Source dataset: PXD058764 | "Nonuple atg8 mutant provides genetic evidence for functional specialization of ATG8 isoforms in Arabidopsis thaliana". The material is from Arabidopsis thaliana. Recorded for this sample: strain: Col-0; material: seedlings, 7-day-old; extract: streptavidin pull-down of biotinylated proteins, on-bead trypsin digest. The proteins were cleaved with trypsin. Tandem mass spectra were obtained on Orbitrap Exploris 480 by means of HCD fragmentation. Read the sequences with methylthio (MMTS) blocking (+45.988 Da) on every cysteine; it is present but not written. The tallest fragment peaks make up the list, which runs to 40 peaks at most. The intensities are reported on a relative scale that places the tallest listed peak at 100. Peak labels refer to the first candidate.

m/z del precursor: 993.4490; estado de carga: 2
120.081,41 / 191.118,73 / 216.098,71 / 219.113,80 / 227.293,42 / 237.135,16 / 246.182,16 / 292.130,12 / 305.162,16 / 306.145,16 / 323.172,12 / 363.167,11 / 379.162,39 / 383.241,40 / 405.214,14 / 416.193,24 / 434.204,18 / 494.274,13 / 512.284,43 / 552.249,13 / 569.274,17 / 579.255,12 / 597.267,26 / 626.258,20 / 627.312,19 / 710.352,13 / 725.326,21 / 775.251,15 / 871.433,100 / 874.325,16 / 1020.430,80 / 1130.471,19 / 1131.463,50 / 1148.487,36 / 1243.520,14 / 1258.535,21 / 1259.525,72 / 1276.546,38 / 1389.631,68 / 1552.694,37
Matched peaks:
- y2, 246.182
- y3, 383.241
- y4, 512.284
- y5, 627.312
- y7, 871.433
- y8, 1020.430
- y9, 1148.487
- y10, 1276.546
- y11, 1389.631
- y12, 1552.694
- b2, 219.113
- b3, 306.145
- b4, 434.204
- b5, 597.267
- b6, 710.352
- y4-H2O, 494.274
- y9-H2O, 1130.471
- y9-NH3, 1131.463
- y10-H2O, 1258.535
- y10-NH3, 1259.525
- b4-H2O, 416.193
- b5-H2O, 579.255
- a2, 191.118
- a5, 569.274
- internal SQ, 216.098
- internal HV, 237.135
- internal QY, 292.130
- internal FSQ, 363.167
- internal SQY, 379.162
- internal QYL, 405.214
- internal PFDEH, 626.258
- internal PFDEHV, 725.326
- immonium F, 120.081
Interpretation: AFSQYLQQCPFDEHVK
Confidence: 99%
Other contenders: n/a
Mods: only the fixed ones
Theoretical neutral mass: 1984.8812 Da
Mass error: +1.2 ppm
Explained intensity: 90%
Bonds covered: 12 of 15
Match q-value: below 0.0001
Neutral mass: 1984.883 Da